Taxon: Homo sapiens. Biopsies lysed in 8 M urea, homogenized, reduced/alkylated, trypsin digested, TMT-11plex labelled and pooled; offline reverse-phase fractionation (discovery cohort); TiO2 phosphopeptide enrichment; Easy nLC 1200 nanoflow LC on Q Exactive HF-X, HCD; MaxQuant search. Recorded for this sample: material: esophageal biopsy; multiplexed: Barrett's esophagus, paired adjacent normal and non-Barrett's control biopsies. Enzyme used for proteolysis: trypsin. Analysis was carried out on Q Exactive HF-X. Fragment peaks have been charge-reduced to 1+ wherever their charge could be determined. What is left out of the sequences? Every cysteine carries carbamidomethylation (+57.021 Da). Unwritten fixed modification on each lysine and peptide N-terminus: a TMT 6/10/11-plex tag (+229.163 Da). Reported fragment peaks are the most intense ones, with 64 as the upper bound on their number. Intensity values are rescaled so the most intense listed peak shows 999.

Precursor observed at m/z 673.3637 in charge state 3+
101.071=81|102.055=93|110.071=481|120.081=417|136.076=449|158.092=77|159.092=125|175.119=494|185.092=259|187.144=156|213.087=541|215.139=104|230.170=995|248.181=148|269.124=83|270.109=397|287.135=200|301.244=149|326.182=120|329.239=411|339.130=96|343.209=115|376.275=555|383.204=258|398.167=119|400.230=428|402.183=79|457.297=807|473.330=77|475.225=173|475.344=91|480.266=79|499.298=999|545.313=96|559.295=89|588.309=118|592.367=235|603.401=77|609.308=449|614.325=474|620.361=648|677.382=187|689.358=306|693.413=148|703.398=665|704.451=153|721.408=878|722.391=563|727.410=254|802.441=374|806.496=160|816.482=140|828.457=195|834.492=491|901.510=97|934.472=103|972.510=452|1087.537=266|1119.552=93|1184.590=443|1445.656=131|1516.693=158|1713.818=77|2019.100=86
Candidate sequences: {"VQYTLPDGSTLDVGPAR": "99%"}
Modifications: only the fixed ones
Precursor error: +0.5 ppm
Cleavages seen: 14 of 16
Protein: Beta-centractin (ACTR1B, P42025)
Order not fixed by the main ion series: G8-S9, P15-A16
Interpreted peaks: y(5) = 499.298, cleaved tag = 230.170, b(4) = 721.408, b(2) = 457.297, b(4)-H2O = 703.398, b(3) = 620.361, int(PD) = 213.087, y(1) = 175.119, b(5) = 834.492, y(6) = 614.325, y(10) = 972.510, imm. Y = 136.076, y(12) = 1184.590, y(4) = 400.230, b(1) = 329.239, int(PDG) = 270.109, y(11) = 1087.537, int(PD-CO) = 185.092, y(4)-NH3 = 383.204, y(7) = 727.410, a(3) = 592.367, y(8) = 828.457, a(5) = 806.496, int(TL-CO) = 187.144, a(1) = 301.244, a(4) = 693.413, b(5)-H2O = 816.482, y(3)-NH3 = 326.182, y(3) = 343.209, int(TL) = 215.139, imm. Q = 101.071, y(1)-NH3 = 158.092